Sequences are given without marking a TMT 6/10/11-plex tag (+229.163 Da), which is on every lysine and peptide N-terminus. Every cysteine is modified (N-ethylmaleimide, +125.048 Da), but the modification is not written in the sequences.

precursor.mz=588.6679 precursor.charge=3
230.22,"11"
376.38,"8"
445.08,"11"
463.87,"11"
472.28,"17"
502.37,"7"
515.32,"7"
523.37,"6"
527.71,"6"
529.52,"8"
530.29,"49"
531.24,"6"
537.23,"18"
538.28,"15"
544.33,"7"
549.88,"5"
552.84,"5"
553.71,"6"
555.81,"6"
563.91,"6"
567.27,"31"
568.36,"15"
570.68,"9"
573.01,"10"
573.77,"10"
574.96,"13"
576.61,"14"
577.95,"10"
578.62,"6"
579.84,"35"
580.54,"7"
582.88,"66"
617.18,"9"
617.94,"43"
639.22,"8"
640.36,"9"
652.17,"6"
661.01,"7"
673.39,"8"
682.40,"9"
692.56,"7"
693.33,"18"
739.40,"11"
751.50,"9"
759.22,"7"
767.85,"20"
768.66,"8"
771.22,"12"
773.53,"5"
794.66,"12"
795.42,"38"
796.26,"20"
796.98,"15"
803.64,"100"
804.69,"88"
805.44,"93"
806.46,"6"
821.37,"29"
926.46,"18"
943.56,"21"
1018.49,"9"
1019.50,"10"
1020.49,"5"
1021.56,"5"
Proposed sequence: GNEYQPSNIKR
Est. probability: 0.99
Calculated mass: 1762.9732 Da; Mass error: +4.9 ppm; Matched intensity: 30%; Bond coverage: 7 of 10; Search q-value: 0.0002; Source protein: Large ribosomal subunit protein bL34m (Mrpl34, Q99N91); Protein positions: 50-60; Species: Mus musculus; Observed mass: 1762.982 Da; Stretches of unproven order: P6-I9
Peak annotations:
y6 943.56
y6 2+ 472.28
y8 2+ 617.94
y9 2+ 682.40
y10 2+ 739.40
b3 530.29
b4 693.33
b5 821.37
b9 2+ 617.18
b10 2+ 795.42
y2-NH3 515.32
a3 502.37
parent-H2O 3+ 582.88
b3 iso1 531.24

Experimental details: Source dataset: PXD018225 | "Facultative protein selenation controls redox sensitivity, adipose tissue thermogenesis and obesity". The sample originates from Mus musculus. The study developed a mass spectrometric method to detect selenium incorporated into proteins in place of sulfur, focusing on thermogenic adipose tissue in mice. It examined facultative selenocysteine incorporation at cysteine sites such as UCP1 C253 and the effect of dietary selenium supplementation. Digestion: trypsin. Run on LTQ Orbitrap Velos, fragmented with CID. The fragment scans are low resolution (about ±0.5 m/z).